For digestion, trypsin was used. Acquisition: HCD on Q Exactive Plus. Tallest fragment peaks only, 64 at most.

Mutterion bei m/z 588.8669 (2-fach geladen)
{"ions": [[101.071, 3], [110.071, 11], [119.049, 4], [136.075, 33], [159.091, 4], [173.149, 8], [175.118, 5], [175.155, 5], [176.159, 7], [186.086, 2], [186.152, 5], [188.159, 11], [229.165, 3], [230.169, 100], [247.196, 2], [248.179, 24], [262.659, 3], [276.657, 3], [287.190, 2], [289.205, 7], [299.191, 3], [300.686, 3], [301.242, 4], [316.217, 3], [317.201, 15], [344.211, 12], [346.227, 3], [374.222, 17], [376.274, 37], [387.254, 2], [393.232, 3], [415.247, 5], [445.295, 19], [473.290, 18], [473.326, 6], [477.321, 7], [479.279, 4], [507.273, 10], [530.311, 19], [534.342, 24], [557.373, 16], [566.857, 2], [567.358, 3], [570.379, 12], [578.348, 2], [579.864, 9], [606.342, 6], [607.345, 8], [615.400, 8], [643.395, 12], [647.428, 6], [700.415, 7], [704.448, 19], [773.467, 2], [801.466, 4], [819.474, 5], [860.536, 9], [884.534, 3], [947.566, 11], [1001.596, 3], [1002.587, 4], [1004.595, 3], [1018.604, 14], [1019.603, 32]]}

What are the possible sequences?
[TMT6plex]-SGVGLGTK[TMT6plex]
Assignment confidence: firm, 99%
Not ruled out: -

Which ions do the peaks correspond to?
230.169: intact tag
376.274: y1
534.342: y3
530.311: b4
704.448: y5
445.295: a3
473.290: b3
374.222: b2
317.201: b1
643.395: b5
344.211: y5-NH3^2
860.536: y7
579.864: prec-H2O^2
615.400: a5
477.321: y2
289.205: a1
700.415: b6
647.428: y4
801.466: b7
346.227: a2
773.467: a7

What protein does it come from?
Proteasome adapter and scaffold protein ECM29 (Ecpas, Q6PDI5), residues 1364 to 1371.

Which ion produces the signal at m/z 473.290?
The identity of the m/z 473.290 peak is b3: the first 3 residues (SGV), charge 1+.